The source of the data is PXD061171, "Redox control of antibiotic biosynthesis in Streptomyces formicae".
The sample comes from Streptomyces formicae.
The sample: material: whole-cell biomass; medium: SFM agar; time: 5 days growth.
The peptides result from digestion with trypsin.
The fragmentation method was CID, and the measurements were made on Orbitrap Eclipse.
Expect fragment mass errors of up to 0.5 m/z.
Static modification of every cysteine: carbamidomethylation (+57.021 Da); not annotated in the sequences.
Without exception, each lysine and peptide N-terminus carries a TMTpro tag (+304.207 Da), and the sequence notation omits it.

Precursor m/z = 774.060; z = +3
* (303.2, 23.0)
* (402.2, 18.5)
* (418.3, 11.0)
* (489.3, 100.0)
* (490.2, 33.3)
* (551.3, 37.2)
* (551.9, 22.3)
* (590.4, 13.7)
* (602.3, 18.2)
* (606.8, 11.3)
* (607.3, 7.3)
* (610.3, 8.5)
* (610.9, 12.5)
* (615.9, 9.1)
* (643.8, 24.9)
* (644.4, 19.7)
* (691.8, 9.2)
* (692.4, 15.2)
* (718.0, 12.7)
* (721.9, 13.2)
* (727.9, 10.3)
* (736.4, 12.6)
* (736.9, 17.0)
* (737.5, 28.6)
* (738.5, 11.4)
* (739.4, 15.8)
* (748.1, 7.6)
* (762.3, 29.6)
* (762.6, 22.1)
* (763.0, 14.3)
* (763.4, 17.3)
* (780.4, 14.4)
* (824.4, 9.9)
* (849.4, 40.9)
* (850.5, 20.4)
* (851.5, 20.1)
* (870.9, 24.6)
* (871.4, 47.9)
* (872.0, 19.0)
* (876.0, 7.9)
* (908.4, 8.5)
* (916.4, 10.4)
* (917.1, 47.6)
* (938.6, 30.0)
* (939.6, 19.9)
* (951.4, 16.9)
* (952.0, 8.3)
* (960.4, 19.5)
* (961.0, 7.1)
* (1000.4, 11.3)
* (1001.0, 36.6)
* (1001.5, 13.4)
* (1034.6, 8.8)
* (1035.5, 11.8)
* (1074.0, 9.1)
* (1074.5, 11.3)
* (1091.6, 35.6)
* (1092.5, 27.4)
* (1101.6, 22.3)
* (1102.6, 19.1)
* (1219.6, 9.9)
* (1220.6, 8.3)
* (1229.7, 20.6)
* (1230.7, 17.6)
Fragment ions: y2 303.2, y3 402.2, b1 418.3, y4 489.3, y4 iso1 490.2, b7^2 551.3, b3 590.4, y5 602.3, y11^2 610.3, b9^2 643.8, y12^2 691.8, b11^2 736.4, b4 737.5, b4 iso1 738.5, y6 762.3, b5 824.4, y7 849.4, y7 iso1 850.5, y16^2 or b14^2 916.4, b6 938.6, b6 iso1 939.6, y17^2 952.0, y9 1034.6, y10 1091.6, y10 iso1 1092.5, b7 1101.6, b7 iso1 1102.6, y11 1219.6, y11 iso1 1220.6, b8 1229.7, b8 iso1 1230.7
Suggested sequence: IATFSNYQGGQSCISVQR
Estimated probability: 0.99
PTMs: only the fixed ones
Calculated monoisotopic mass: 2319.1602 Da
Explained intensity: 55%
Bond coverage: 14 of 17
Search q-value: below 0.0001
Neutral mass: 2319.158 Da
Order not shown by the fragments: A2-T3, G10-Q11, Q17-R18